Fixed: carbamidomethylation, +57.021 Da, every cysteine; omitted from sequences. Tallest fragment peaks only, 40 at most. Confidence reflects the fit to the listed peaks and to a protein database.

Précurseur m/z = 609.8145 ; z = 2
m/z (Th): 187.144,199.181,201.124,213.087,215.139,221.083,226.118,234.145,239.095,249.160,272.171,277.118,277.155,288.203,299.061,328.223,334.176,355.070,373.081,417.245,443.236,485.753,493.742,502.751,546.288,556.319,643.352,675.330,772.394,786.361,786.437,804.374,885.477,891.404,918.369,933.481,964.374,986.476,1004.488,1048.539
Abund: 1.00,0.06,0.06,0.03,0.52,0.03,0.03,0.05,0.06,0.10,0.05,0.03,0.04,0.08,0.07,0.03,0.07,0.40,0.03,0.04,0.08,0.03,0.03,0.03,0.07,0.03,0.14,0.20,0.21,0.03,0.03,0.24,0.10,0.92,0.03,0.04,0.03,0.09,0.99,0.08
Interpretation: TLLSEEEEIR
Est. probability: 99%
Modifications: none; Formula: C51H87N13O21; Precursor mass error: +0.4 ppm; Bond coverage: 7 of 9; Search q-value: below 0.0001; Protein match: Putative phosphate metabolism protein (CTHT_0037950, G0S887); Species: Chaetomium thermophilum; Stretches of unproven order: T1-L2, I9-R10
Peak annotations: 187.144 a2, 201.124 int LS, 215.139 b2, 288.203 y2, 328.223 b3, 417.245 y3, 493.742 y8-H2O++, 502.751 y8++, 546.288 y4, 675.330 y5, 786.361 y6-H2O, 804.374 y6, 891.404 y7, 986.476 y8-H2O, 1004.488 y8

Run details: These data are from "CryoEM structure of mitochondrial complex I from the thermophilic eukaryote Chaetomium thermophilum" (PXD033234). Organism of origin: Thermochaetoides thermophila. The sample: material: purified mitochondrial complex I. The proteins had been digested by trypsin. Spectra from Orbitrap Fusion Lumos, fragmentation method HCD.